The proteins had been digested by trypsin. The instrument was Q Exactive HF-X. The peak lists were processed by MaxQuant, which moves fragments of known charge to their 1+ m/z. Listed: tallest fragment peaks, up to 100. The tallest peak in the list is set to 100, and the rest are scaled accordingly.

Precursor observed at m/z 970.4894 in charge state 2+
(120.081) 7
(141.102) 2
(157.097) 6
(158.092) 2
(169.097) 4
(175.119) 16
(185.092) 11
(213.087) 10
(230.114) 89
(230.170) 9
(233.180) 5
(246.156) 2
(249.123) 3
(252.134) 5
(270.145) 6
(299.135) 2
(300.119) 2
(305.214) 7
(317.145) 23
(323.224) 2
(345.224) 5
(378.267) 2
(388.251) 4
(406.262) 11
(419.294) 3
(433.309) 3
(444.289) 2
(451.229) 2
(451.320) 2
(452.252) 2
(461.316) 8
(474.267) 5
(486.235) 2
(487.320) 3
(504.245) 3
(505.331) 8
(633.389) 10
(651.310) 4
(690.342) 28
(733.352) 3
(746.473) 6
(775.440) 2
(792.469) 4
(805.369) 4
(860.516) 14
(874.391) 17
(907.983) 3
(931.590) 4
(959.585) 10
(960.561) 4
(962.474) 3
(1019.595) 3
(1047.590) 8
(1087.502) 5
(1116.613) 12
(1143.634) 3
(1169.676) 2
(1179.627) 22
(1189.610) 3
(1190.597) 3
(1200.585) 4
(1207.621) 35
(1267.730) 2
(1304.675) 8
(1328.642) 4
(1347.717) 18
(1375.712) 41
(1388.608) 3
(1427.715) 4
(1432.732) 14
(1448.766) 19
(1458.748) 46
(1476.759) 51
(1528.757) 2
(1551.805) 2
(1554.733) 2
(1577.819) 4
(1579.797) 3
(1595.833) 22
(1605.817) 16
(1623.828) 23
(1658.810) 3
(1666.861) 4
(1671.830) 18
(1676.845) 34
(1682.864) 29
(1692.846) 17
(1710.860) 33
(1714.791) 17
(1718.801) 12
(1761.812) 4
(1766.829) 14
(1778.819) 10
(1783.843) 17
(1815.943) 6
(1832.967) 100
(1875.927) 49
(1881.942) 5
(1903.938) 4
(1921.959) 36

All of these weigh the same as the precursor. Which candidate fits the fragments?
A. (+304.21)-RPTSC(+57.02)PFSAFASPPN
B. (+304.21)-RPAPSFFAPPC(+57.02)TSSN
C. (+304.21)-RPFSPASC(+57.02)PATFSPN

Choice C, (+304.21)-RPFSPASC(+57.02)PATFSPN.

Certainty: secure, 99%
Identified fragments: y2 (230.114), y3 (317.145), y7 (733.352), b1 (461.316), b4 (792.469), b6 (960.561), b7 (1047.590), b8 (1207.621), b9 (1304.675), b10 (1375.712), b11 (1476.759), b12 (1623.828), b13 (1710.860), y2-NH3 (213.087), y3-H2O (299.135), y3-NH3 (300.119), b4-NH3 (775.440), b8-H2O (1189.610), b8-NH3 (1190.597), b11-H2O (1458.748), b12-H2O (1605.817), b13-H2O (1692.846), a7 (1019.595), a8 (1179.627), a10 (1347.717), a11 (1448.766), a12 (1595.833), a13 (1682.864), int PAT-H2O (252.134), int PAT (270.145), int PATFS (504.245), Imm-F (120.081), tag ion (305.214)